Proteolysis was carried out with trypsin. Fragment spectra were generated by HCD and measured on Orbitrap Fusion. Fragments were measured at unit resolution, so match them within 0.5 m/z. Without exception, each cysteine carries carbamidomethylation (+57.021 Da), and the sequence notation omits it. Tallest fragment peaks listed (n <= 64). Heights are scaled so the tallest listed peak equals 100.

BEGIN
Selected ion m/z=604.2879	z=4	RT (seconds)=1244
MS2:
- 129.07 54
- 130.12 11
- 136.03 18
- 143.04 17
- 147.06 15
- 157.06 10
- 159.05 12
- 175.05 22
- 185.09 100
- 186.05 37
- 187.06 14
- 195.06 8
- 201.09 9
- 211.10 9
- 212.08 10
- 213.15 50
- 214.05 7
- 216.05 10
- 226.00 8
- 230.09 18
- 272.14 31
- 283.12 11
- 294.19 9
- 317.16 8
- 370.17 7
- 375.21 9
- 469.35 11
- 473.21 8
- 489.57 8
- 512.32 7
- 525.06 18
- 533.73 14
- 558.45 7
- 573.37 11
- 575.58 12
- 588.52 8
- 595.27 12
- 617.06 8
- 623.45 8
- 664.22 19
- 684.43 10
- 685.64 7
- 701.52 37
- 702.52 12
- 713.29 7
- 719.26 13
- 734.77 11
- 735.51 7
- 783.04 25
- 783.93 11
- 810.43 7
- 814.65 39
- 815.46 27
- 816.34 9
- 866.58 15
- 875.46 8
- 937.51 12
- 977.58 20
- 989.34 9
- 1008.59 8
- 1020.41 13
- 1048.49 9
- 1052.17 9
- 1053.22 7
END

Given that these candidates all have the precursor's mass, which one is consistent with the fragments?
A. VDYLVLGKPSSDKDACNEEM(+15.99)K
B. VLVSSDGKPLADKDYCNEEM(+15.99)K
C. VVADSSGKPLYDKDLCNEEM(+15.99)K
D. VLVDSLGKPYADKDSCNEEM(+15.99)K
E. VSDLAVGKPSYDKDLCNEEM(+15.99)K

VLVSSDGKPLADKDYCNEEM(+15.99)K (B). The counts of b and y ions that match are 5 for A, 14 for B, 6 for C, 9 for D and 6 for E.

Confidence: secure, 99%
Ion assignments: [(129.07, "y_1-H2O+"), (136.03, "immonium Y"), (147.06, "y_1+"), (185.09, "a_2+"), (195.06, "b_2-H2O+"), (212.08, "y_3++"), (213.15, "b_2+"), (294.19, "y_2+"), (573.37, "a_6+"), (617.06, "y_9++"), (713.29, "b_14++"), (734.77, "y_19+++"), (814.65, "y_13++"), (989.34, "y_7+"), (1008.59, "y_17++"), (1052.17, "y_18++ or b_19-H2O++")]